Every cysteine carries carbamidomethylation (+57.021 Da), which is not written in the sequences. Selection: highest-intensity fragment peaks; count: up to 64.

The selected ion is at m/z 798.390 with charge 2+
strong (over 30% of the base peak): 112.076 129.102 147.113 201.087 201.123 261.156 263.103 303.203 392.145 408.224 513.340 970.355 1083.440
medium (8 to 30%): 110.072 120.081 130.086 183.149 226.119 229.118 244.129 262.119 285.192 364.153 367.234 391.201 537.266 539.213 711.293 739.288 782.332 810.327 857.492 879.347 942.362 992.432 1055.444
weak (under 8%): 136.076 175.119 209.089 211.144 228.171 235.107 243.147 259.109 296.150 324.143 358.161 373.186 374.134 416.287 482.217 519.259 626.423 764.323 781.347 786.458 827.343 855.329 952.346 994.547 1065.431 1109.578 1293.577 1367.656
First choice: DLEEDHACIPIK(+27.99)K (confidence 0.90)
Formula: C68H110N18O24S
Theoretical neutral mass: 1594.7661 Da
Backbone bonds with an ion: 11 of 12
Neutral mass: 1594.765 Da
Order not fixed by the main ion series: D1-L2
Annotated peaks: y2 303.203, y1-H2O 129.102, y4 513.340, b8 970.355, y1 147.113, a2 201.123, b9 1083.440, int(PIK(+27.99)) 367.234, y1-NH3 130.086, b7 810.327, b2 229.118, Imm-H 110.072, b6 739.288, a7 782.332, y7 857.492, a9 1055.444, a6 711.293, a8 942.362, y2-H2O 285.192, y8 994.547, y3 416.287, b11 1293.577, b3 358.161, b8-H2O 952.346, b9-H2O 1065.431, y11 1367.656, y9 1109.578, y5 626.423, y6 786.458, int(HACI) 482.217

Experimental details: Species listed for the study: Spodoptera frugiperda and Trichoplusia ni. Sample details: strain: Sf21; material: cells; extract: tryptic peptides, high pH reversed-phase prefractionated; method: MaxQuant Andromeda peak list, HCD FTMS. The digest was prepared with trypsin. Multiply charged fragments may be listed at their singly charged m/z, since the data were charge-deconvoluted.